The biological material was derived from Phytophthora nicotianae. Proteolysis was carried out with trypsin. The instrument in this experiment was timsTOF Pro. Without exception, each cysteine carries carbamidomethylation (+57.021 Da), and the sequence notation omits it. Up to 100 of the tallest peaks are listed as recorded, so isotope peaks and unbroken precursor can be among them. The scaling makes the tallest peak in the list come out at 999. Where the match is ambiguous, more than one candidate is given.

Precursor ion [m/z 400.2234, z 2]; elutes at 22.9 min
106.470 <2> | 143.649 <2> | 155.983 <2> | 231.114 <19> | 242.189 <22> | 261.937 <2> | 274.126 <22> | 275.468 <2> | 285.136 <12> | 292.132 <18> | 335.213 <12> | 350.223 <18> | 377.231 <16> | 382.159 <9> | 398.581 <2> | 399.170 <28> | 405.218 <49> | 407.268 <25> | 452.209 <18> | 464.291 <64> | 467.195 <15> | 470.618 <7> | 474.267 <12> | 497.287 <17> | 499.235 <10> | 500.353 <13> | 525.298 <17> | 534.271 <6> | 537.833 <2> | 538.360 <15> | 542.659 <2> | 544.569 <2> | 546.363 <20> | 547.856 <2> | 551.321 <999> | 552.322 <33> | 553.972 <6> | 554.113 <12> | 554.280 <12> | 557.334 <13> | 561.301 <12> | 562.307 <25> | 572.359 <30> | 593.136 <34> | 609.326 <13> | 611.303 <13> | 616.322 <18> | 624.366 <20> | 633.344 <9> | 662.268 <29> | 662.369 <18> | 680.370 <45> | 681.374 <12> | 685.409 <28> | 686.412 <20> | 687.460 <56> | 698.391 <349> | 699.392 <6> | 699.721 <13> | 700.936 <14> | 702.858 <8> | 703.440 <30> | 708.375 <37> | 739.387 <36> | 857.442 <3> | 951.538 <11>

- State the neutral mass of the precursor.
  Neutral mass = 2 × (m/z − 1.00728) = 798.432 Da.

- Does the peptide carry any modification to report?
  No, there is none to report.

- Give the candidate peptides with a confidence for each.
  TFSGFLK
ID confidence: secure
Alternative assignments: none close

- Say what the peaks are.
  407.268 is y3; 464.291 is y4; 551.321 is y5; 698.391 is y6; 680.370 is y6-H2O; 231.114 is b2-H2O; 552.322 is y5 iso1; 681.374 is y6-H2O iso1; 699.392 is y6 iso1

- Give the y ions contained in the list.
  y3, y4, y5 and y6.

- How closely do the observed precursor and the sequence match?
  The error is +5.8 ppm relative to the theoretical m/z of 400.2211.

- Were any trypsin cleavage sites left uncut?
  Zero.

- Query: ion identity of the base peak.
  m/z 551.321: y5, the last 5 residues (SGFLK), charge 1+.